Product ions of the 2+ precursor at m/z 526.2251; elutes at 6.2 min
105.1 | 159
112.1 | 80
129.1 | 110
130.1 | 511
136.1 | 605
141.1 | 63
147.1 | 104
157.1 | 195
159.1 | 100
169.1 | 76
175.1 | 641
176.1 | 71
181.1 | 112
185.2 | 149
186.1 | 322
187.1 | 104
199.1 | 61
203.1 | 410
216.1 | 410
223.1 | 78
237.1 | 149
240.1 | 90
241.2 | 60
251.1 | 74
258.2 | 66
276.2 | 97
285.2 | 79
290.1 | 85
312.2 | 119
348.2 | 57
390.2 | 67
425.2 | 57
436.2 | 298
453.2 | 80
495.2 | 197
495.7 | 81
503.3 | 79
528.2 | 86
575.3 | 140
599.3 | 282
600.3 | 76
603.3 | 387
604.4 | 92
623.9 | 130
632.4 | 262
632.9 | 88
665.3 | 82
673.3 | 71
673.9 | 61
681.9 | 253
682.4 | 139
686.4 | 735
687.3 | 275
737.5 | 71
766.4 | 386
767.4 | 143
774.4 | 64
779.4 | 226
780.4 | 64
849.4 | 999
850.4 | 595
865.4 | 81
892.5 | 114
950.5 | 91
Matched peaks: 129.1: y1-H2O, 130.1: y1-NH3, 136.1: Imm-Y, 147.1: y1, 175.1: a2, 185.2: b2-H2O, 203.1: b2, 258.2: y2-H2O, 276.2: y2, 348.2: b3-H2O, 436.2: y3, 453.2: b4, 599.3: y4, 600.3: y4 iso1, 686.4: y5, 687.3: y5 iso1, 849.4: y6, 850.4: y6 iso1, 950.5: y7
Possible identities:
1) TTYSYC[+57.0215]EK - near certain, 99%
Calculated mass: 1050.4328 Da; Share of listed intensity explained: 51%; Bonds covered: 7 of 7; Taxon: Nitrosopumilus maritimus; Precursor neutral mass: 1050.436 Da; Residues the ladder does not order: none

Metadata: Taxon: Nitrosopumilus maritimus SCM1. Sample conditions: strain: SCM1; material: whole cells; medium: trace metal clean medium with 1 mM ammonia. The proteins had been digested by trypsin. Instrument of acquisition: Orbitrap Fusion. Expect fragment mass errors of up to 0.5 m/z.